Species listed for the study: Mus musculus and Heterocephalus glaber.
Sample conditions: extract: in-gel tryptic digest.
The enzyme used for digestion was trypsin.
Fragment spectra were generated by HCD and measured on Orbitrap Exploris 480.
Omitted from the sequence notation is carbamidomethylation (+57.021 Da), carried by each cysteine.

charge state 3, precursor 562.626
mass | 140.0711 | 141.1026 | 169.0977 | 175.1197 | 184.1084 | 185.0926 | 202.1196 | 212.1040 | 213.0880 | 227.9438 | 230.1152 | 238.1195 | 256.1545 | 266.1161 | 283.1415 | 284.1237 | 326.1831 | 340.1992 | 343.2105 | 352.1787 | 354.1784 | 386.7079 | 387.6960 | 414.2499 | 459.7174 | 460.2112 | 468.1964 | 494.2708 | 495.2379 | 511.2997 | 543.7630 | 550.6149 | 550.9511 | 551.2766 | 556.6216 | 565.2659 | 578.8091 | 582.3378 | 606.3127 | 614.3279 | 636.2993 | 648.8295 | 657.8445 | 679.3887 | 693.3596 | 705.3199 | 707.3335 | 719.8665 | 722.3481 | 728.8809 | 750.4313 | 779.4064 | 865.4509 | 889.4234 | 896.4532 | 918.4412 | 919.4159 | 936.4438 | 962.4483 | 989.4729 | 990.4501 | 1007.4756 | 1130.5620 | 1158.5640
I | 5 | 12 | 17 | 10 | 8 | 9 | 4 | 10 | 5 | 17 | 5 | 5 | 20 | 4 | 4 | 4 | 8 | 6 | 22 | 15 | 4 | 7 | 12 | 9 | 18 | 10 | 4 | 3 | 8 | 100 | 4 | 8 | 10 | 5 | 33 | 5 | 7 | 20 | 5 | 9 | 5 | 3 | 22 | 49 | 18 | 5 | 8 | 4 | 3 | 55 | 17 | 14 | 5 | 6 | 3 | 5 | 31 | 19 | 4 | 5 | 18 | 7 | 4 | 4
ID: unidentified
Precursor neutral mass: 1684.856 Da